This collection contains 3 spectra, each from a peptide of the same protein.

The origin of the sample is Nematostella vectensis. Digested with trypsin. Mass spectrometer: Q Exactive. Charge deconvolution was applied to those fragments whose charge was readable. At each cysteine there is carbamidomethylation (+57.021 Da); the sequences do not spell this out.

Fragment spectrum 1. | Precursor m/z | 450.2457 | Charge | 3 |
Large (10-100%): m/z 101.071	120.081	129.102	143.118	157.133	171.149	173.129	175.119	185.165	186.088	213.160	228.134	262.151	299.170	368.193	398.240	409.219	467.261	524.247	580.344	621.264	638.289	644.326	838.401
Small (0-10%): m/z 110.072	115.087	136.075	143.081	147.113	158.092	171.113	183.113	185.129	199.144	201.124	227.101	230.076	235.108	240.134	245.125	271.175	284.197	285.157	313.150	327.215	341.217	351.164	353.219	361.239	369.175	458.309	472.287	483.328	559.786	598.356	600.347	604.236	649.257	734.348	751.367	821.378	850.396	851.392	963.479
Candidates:
1. IVQGLSINDFSR | firm, 99%
Matched peaks: y1+ +R 175.119, y2+ +S 262.151, y3+ +F 409.219, y4+ +D 524.247, y5+ +N 638.289, y6+ +I 751.367, y7+ +S 838.401, b2+ +IV 213.160, b3+ +Q 341.217, b4+ +G 398.240, b6+ +LS 598.356, y1-NH3+ 158.092, y2-NH3+ 245.125, y5-NH3+ 621.264, y6-NH3+ 734.348, y7-NH3+ 821.378, y10-H2O++ 559.786, b6-H2O+ 580.344, a2+ 185.165, internal GL-CO 143.118, internal GL 171.113, internal LS-CO 173.129, internal LS-H2O 183.113, internal QG 186.088, internal LS 201.124, internal VQ 228.134, internal ND 230.076, internal FS 235.108, internal VQG 285.157, internal QGL 299.170, imm Q 101.071, imm F 120.081

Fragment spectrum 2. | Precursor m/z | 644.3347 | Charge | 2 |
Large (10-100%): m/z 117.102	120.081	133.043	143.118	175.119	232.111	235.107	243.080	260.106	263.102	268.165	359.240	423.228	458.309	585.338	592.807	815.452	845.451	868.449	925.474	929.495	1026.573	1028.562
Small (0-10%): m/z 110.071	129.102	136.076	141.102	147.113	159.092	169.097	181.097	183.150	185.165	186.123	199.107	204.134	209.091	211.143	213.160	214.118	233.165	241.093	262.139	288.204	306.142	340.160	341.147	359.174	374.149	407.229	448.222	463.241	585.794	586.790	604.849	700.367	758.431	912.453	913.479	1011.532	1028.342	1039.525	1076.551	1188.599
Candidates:
1. VCVNGNWVAIR | firm, 99%
Matched peaks: y1+ +R 175.119, y2+ +I 288.204, y3+ +A 359.240, y4+ +V 458.309, y6+ +NW 758.431, y7+ +G 815.452, y8+ +N 929.495, y9+ +V 1028.562, y10+ +C 1188.599, b2+ +VC 260.106, b3+ +V 359.174, y9-NH3+ 1011.532, a2+ 232.111, internal VN-CO 186.123, internal VN 214.118, internal CVN 374.149, imm C(cam) 133.043, imm W 159.092

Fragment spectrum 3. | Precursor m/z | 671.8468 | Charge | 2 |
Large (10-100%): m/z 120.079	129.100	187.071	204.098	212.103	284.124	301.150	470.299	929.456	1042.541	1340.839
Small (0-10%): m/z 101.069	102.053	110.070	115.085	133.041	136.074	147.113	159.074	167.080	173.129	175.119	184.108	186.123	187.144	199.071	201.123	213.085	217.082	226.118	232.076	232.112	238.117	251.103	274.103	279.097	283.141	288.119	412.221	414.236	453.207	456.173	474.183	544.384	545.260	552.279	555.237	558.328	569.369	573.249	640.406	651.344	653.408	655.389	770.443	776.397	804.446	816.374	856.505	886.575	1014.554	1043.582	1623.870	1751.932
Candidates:
1. GESEAVKDLLPNA | firm, 99%
Matched peaks: y2+ +NA 204.098, y3+ +P 301.150, y4+ +L 414.236, y7+ +KDL 770.443, b2+ +GE 187.071, b3+ +S 274.103, b5+ +EA 474.183, b6+ +V 573.249, b8+ +KD 816.374, b9+ +L 929.456, b10+ +L 1042.541, y3-H2O+ 283.141, y3-NH3+ 284.124, b5-H2O+ 456.173, b6-H2O+ 555.237, a2+ 159.074, a6+ 545.260, internal PN-CO 184.108, internal ES-H2O 199.071, internal PN 212.103, internal ES 217.082, internal SEA 288.119, internal KDLL 470.299, imm E 102.053

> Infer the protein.
Malate dehydrogenase, cytoplasmic (NEMVEDRAFT_v1g185681, A7S4V3).

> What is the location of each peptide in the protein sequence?
VCVNGNWVAIR (200-210), IVQGLSINDFSR (298-309), GESEAVKDLLPNA (321-333).

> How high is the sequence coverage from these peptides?
Of the 333 residues in the protein, the peptides cover 36, or 11%.